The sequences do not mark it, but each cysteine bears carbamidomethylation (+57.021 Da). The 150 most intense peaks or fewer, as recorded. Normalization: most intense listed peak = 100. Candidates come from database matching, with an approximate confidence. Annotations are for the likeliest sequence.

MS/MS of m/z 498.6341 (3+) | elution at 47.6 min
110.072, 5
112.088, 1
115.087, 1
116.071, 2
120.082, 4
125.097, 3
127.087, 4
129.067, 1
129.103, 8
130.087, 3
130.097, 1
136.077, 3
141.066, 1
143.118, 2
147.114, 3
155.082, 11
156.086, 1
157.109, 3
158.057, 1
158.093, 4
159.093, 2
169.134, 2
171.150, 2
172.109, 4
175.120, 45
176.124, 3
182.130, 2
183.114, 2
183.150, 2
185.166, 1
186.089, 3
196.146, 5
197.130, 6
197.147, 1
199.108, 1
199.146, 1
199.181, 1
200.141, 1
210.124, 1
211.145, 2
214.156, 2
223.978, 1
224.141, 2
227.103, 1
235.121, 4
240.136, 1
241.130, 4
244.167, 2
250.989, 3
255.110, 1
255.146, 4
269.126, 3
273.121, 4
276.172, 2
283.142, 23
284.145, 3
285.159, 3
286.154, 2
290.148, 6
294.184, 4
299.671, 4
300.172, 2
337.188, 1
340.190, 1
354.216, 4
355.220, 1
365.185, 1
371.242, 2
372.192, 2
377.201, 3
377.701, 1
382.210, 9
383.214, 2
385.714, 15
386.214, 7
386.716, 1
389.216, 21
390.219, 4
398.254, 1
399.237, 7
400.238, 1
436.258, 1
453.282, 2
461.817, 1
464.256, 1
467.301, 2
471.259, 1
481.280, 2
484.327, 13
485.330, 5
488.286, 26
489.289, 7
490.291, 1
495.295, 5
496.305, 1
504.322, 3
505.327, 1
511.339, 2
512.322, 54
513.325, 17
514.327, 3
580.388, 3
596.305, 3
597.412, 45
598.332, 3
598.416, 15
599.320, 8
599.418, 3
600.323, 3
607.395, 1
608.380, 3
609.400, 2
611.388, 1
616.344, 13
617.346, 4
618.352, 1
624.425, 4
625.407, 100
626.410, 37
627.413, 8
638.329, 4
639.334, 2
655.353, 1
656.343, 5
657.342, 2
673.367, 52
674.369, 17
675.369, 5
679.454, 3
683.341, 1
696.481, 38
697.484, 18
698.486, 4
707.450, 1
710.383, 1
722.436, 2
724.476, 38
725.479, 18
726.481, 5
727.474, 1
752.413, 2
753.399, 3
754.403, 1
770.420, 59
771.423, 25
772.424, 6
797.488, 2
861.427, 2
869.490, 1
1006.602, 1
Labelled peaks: 112.088: immonium R-NH3, 127.087: int PG-CO, 155.082: int PG, 156.086: int PG isotope, 157.109: y1-H2O+, 158.093: y1-NH3+, 169.134: int VP-CO, 171.150: int VV-CO, 175.120: y1+, 176.124: y1+ isotope, 186.089: int GQ, 197.130: int VP, 199.146: int VV, 269.126: b2-NH3+, 273.121: y2-NH3+, 283.142: int PGQ, 284.145: int PGQ isotope, 285.159: int GQV, 286.154: b2+, 290.148: y2+, 299.671: y5-H2O++, 300.172: y5-H2O++ isotope, 337.188: y6++, 371.242: a3+, 372.192: y3-NH3+, 377.201: y7-NH3++, 377.701: y7-NH3++ isotope, 382.210: b3-NH3+, 383.214: b3-NH3+ isotope, 385.714: y7++, 386.214: y7++ isotope, 386.716: y7++ 2nd isotope, 389.216: y3+, 390.219: y3+ isotope, 399.237: b3+, 400.238: b3+ isotope, 471.259: y4-NH3+, 481.280: int PGQVV, 484.327: a4+, 485.330: a4+ isotope, 488.286: y4+, 489.289: y4+ isotope, 490.291: y4+ 2nd isotope, 495.295: b4-NH3+, 512.322: b4+, 513.325: b4+ isotope, 514.327: b4+ 2nd isotope, 596.305: int PGQVVD, 597.412: a5+, 598.332: y5-H2O+, 598.416: a5+ isotope, 599.320: y5-NH3+, 599.418: a5+ 2nd isotope, 600.323: y5-NH3+ isotope, 607.395: b5-H2O+, 608.380: b5-NH3+, 616.344: y5+, 617.346: y5+ isotope, 618.352: y5+ 2nd isotope, 625.407: b5+, 626.410: b5+ isotope, 627.413: b5+ 2nd isotope, 655.353: y6-H2O+, 656.343: y6-NH3+, 657.342: y6-NH3+ isotope, 673.367: y6+, 674.369: y6+ isotope, 675.369: y6+ 2nd isotope, 696.481: a6+, 697.484: a6+ isotope, 698.486: a6+ 2nd isotope, 707.450: b6-NH3+, 724.476: b6+, 725.479: b6+ isotope, 726.481: b6+ 2nd isotope, 752.413: y7-H2O+, 753.399: y7-NH3+, 754.403: y7-NH3+ isotope, 770.420: y7+, 771.423: y7+ isotope, 772.424: y7+ 2nd isotope, 869.490: y8+, 1006.602: b9+
Top candidate: RELLIVPGQVVDR (firm)
Chemical formula: C66H116N20O19
Share of listed intensity explained: 87%
Backbone bonds with an ion: 11 of 12
Protein: Polyunsaturated fatty acid lipoxygenase ALOX15B (ALOX15B, O15296)
Precursor neutral mass: 1492.880 Da

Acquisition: Organism: Homo sapiens. Peptides were fragmented with HCD.